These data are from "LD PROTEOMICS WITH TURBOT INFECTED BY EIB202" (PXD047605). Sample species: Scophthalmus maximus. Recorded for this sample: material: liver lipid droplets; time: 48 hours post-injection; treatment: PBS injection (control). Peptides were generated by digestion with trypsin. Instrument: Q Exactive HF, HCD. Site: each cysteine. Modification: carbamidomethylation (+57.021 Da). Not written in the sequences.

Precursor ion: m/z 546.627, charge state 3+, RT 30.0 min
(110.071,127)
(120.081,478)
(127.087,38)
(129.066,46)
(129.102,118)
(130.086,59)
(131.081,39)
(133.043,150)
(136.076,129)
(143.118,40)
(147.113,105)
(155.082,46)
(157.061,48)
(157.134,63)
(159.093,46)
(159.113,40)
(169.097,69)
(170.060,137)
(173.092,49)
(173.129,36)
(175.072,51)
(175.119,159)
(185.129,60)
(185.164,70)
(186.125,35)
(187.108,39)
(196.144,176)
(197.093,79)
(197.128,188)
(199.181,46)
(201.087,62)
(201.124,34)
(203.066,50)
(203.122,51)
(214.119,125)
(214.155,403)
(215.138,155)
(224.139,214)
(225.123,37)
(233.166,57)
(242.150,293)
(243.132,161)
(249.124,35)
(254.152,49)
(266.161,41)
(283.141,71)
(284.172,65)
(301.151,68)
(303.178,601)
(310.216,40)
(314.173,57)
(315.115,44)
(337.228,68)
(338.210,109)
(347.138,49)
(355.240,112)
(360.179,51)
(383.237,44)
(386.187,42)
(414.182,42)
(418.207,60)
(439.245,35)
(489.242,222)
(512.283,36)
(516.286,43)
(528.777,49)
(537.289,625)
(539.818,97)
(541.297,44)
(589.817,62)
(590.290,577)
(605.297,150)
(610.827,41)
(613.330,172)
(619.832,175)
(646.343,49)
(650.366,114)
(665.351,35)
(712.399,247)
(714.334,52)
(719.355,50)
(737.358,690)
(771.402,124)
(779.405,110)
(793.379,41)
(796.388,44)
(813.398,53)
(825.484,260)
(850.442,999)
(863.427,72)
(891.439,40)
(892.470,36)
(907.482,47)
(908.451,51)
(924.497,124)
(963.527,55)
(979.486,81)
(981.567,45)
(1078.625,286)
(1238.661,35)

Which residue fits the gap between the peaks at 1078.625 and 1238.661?
Measured gap 160.036 versus residue mass 160.031: a match to cysteine (C) with carbamidomethylation.

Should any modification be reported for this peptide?
Negative.

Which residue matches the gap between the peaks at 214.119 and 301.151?
The match is serine (S): gap 87.032, residue mass 87.032.

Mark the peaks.
147.113	y(1)
284.172	y(2)
383.237	y(3)
512.283	y(4)
613.330	y(5)
712.399	y(6)
825.484	y(7)
981.567	y(9)
1078.625	y(10)
539.818	y(10)²⁺
1238.661	y(11)
619.832	y(11)²⁺
214.119	b(2)
301.151	b(3)
813.398	b(8)
129.102	y(1)-H2O
130.086	y(1)-NH3
266.161	y(2)-H2O
610.827	y(11)-H2O²⁺
197.093	b(2)-NH3
283.141	b(3)-H2O
186.125	a(2)
110.071	Imm-H
133.043	Imm-C(cam)

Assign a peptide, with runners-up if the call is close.
VNSVCPGVIVTEVHK
ID confidence: high, 99%
Could also be: none in contention
Looks chimeric with: QLLFTADQR, 2+, precursor 546.30. Ions: y(1) 175.119, b(2) 242.150, y(2) 303.178, y(3) 418.207, y(4) 489.242, y(5) 590.290, y(6) 737.358, y(7) 850.442, y(8) 963.527